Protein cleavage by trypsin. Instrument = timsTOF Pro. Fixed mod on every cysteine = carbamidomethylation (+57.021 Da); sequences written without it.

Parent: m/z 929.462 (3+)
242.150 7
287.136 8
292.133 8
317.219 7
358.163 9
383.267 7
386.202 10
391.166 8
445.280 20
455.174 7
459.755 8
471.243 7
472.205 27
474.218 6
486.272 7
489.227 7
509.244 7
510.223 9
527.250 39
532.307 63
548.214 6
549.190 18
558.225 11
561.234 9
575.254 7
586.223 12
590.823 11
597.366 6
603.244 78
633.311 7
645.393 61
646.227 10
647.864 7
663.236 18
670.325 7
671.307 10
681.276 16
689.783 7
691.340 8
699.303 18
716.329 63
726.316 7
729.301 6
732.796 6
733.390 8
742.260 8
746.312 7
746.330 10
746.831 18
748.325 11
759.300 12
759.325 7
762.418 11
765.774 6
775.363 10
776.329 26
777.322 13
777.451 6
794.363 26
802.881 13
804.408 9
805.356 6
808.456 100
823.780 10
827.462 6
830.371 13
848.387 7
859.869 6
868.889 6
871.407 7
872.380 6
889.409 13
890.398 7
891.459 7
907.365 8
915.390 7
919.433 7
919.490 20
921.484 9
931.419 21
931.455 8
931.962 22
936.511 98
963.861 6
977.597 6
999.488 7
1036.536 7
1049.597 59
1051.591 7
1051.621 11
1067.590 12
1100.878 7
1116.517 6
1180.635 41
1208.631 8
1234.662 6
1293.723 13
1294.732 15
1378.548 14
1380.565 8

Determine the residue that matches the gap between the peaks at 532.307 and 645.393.
Observed difference: 113.086. Matching residue: leucine or isoleucine (L/I). Residue mass: 113.084.

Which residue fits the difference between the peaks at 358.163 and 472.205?
Taking the difference yields 114.042, in agreement with asparagine (N), residue mass 114.043.

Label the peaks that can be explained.
317.219: y3 | 445.280: y4 | 532.307: y5 | 645.393: y6 | 808.456: y7 | 936.511: y8 | 1049.597: y9 | 1180.635: y10 | 590.823: y10(2+) | 1293.723: y11 | 358.163: b3 | 472.205: b4 | 603.244: b5 | 919.490: y8-NH3 | 459.755: y8-H2O(2+) | 455.174: b4-NH3 | 586.223: b5-NH3 | 242.150: IQ internal | 287.136: SQA internal | 386.202: SQAV internal | 486.272: LMIQ internal | 1294.732: y11 isotope

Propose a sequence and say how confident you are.
DLENMVNTSM(+15.99)NDLLMIQYLSQAVK
Chance of being right: 0.90
Competing matches: none

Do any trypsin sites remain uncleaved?
None were missed.

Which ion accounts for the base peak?
m/z: 808.456 | Ion: y7 | Description: the last 7 residues (YLSQAVK), charge 1+

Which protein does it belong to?
MPN domain-containing protein (JYZ213_LOCUS8406, A0A813WTZ3, Adineta steineri), residues 671 to 694 (other genes whose proteins hold it: 3).